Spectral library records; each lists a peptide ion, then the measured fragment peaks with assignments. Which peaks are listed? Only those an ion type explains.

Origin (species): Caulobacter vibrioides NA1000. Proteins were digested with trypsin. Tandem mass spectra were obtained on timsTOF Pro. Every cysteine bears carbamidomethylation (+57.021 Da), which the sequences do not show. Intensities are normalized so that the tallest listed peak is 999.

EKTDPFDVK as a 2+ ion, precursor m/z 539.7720
{605.330, 999} <y5>
{821.401, 991} <y7>
{456.208, 443} <b4-H2O>
{815.352, 359} <b7-H2O>
{833.373, 334} <b7>
{720.357, 285} <y6>
{246.179, 220} <y2>
{474.221, 217} <b4>
{949.501, 165} <y8>
{803.389, 151} <y7-H2O>
{240.135, 122} <b2-H2O>
{459.223, 80} <internal-PFDV>
{702.345, 76} <y6-H2O>
{345.176, 65} <internal-KTD>
{341.186, 58} <b3-H2O>
Estimated confidence: 0.99

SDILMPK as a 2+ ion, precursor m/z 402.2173
{244.162, 999} <y2>
{716.401, 506} <y6>
{601.373, 390} <y5>
{375.206, 365} <y3>
{488.288, 169} <y4>
{316.149, 99} <b3>
{342.201, 76} <internal-DIL>
{229.099, 62} <internal-MP>
{227.176, 53} <internal-IL>
Estimated confidence: 0.99